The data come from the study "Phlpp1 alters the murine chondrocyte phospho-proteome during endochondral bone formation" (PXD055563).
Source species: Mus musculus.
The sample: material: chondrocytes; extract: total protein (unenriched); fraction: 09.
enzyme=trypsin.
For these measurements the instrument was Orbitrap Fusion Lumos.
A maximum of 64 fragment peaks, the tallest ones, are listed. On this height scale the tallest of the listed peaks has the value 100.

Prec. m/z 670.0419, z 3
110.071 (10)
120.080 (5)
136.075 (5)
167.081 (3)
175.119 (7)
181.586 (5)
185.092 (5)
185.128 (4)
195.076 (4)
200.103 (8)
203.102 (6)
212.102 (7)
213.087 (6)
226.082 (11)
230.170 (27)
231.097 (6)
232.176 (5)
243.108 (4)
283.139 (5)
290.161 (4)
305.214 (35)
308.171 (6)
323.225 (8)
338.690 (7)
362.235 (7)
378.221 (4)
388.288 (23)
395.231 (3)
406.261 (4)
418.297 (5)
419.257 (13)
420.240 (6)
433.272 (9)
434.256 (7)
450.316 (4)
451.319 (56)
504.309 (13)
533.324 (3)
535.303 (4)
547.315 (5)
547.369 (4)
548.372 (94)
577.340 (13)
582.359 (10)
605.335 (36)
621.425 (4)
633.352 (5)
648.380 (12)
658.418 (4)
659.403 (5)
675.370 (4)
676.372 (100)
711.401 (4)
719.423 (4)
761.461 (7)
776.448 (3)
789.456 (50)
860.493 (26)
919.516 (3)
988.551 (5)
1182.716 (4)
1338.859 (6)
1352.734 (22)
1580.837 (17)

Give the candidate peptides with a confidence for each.
(tmtpro)-GGWALAQTENQPK(tmtpro)
Chance of being right: 99%
Also possible: none close

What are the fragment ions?
185.13: internal-AL; 200.10: internal-AQ; 203.10: internal-TE-CO; 213.09: internal-TE-H2O; 231.10: internal-TE; 243.11: internal-NQ; 305.21: whole tag; 362.24: b1; 419.26: b2; 451.32: y1; 548.37: y2; 577.34: a3; 605.34: b3; 648.38: a4; 658.42: y3-H2O; 659.40: y3-NH3; 676.37: b4; 761.46: a5; 789.46: b5; 860.49: b6; 919.52: y5; 988.55: b7

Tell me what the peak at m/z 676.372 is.
Ion b4 is the peak at m/z 676.372: the first 4 residues (GGWA), charge 1+.

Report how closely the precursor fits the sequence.
The mass error is +0.2 ppm, as the calculated m/z is 670.0418.